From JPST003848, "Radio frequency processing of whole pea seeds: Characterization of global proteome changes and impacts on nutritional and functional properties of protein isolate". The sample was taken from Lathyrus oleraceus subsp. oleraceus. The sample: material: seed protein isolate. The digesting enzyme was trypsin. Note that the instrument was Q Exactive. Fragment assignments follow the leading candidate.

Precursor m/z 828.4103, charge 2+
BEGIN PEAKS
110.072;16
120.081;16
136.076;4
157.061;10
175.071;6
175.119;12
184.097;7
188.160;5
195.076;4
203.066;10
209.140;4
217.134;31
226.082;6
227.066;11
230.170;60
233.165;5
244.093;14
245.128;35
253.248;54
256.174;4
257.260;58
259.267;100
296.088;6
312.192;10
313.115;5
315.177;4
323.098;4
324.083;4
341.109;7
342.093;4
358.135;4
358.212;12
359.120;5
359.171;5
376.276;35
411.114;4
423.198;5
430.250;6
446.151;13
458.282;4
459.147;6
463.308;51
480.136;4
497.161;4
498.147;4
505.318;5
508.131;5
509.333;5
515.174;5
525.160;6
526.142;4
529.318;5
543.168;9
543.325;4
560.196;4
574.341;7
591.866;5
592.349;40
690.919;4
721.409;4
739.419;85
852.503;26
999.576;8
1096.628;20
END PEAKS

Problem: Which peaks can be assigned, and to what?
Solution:
739.42  y4
230.17  whole tag
463.31  y2
592.35  y3
376.28  y1
852.50  y5
1096.63  y7
120.08  imm(F)
446.15  b4
358.21  int(PFI)
203.07  b2
543.17  b5-NH3
999.58  y6
574.34  y3-H2O
175.07  a2
359.17  int(NPF)
359.12  int(DQD)
313.12  b3-H2O
721.41  y4-H2O
358.14  int(QDN)
560.20  b5

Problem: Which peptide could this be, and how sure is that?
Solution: SDQDNPFIFESK(+229.16) (very strong)